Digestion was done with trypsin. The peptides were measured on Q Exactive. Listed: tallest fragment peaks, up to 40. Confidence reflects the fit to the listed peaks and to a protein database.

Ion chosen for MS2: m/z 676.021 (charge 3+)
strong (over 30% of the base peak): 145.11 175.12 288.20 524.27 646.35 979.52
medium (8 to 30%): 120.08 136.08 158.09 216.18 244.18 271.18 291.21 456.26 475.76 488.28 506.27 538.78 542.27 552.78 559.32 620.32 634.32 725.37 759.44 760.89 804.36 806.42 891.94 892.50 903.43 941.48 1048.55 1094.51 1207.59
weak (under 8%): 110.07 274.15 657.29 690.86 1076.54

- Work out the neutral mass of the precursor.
  That works out to 2025.041 Da: (m/z − 1.00728) × 3.

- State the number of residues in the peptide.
  Its length is 16 residues.

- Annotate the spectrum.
  120.08: imm. F | 136.08: imm. Y | 145.11: cleaved tag | 158.09: y(1)-NH3+ | 175.12: y(1)+ | 216.18: a(1)+ | 244.18: b(1)+ | 271.18: y(2)-NH3+ | 288.20: y(2)+ | 475.76: b(6)++ | 488.28: y(4)+ | 506.27: b(3)+ | 524.27: b(7)++ | 542.27: internal K(+144.10)DGN(-17.03) | 552.78: b(8)++ | 559.32: y(5)+ | 634.32: b(9)++ | 646.35: y(6)+ | 690.86: b(10)++ | 725.37: b(11)-H2O++ | 759.44: y(7)+ | 760.89: y(13)++ | 891.94: y(15)++ | 979.52: y(9)+ | 1076.54: y(10)+

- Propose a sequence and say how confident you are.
  (+144.10)-VFDK(+144.10)DGN(-17.03)GYISAAELR
Posterior probability: 90%

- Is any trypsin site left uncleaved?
  The chain stayed uncut after K4, which makes 1.

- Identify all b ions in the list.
  b1, b3, b6, b7, b8, b9 and b10.